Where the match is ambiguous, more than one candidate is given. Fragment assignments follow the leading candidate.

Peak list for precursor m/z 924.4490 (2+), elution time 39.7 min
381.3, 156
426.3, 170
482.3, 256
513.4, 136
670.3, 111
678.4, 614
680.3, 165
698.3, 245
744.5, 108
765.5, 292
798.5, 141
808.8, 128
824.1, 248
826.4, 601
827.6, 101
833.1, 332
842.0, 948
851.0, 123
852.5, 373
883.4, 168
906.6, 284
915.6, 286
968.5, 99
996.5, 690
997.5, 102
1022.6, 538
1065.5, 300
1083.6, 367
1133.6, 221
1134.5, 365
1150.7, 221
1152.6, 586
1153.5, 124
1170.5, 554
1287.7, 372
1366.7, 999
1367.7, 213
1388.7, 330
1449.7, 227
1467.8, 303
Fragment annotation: {"y3 +KSF": 381.3, "y4 +T": 482.3, "y6 +PV": 678.4, "y7 +S": 765.5, "y8 +S": 852.5, "y10 +GL": 1022.6, "y11 +Q": 1150.7, "y12 +H": 1287.7, "y13 +T": 1388.7, "y14++ +V": 744.5, "b6": 698.3, "b7 +Q": 826.4, "b8 +G": 883.4, "b9 +L": 996.5, "b10 +S": 1083.6, "b11 +S": 1170.5, "b13 +PV": 1366.7, "b14 +T": 1467.8, "b16++ +KS": 842.0, "y11-NH3": 1133.6, "b6-H2O": 680.3, "b10-H2O": 1065.5, "b11-H2O": 1152.6, "b14-H2O": 1449.7, "a6": 670.3, "a9": 968.5, "a7 or b15++": 798.5, "p-H2O++": 915.6, "b9 isotope": 997.5, "b11-H2O isotope": 1153.5, "b13 isotope": 1367.7}
Best candidate: AC(cam)EVTHQGLSSPVTKSF
Estimated probability: 0.99
Mods: carbamidomethylation on C2
Molecular formula: C79H126N22O27S
Theoretical neutral mass: 1846.8883 Da
Intensity explained: 85%
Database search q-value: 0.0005
Measured neutral mass: 1846.883 Da

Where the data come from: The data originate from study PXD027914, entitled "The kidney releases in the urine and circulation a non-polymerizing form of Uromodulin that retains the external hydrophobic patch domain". The analysed material came from Homo sapiens. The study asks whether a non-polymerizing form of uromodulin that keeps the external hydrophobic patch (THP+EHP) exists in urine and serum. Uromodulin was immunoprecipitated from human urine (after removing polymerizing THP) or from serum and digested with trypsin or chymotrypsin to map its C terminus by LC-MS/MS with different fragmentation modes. Experimental condition: method: Orbitrap Fusion Lumos, chymotrypsin digest, CID. Proteins were proteolysed with chymotrypsin. Fragment ions were generated by CID. Expect fragment mass errors of up to 0.5 m/z.